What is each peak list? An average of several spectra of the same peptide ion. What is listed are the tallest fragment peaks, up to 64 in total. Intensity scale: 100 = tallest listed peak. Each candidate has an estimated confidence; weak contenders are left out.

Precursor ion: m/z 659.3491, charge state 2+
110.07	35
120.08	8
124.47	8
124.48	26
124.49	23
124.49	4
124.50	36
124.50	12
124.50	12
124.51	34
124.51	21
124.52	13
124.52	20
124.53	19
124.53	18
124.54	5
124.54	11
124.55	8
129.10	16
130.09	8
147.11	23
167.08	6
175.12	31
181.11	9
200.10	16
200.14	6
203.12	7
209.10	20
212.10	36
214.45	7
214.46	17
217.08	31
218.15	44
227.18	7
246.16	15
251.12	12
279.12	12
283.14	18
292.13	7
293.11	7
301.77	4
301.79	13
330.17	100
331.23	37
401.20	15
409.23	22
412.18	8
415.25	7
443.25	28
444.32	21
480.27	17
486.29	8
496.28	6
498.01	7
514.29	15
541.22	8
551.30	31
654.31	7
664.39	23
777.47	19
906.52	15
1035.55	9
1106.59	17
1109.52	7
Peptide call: PNAEELLAAPHR
Match probability: 99%
Modifications: none
Molecular formula: C57H92N18O18
Monoisotopic mass: 1316.6837 Da
Bonds covered: 9 of 11
Source protein: tRNA dimethylallyltransferase (miaA, P16384)
Organism: Escherichia coli
Stretches of unproven order: P1-N2, P10-H11
Peaks accounted for:
mz,ion
175.12,y(1)
409.23,y(3)
480.27,y(4)
551.30,y(5)
664.39,y(6)
777.47,y(7)
906.52,y(8)
1035.55,y(9)
1106.59,y(10)
212.10,b(2)
283.14,b(3)
412.18,b(4)
541.22,b(5)
654.31,b(6)
110.07,H immonium

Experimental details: The origin of the sample is Escherichia coli. Tandem mass spectra were obtained by HCD.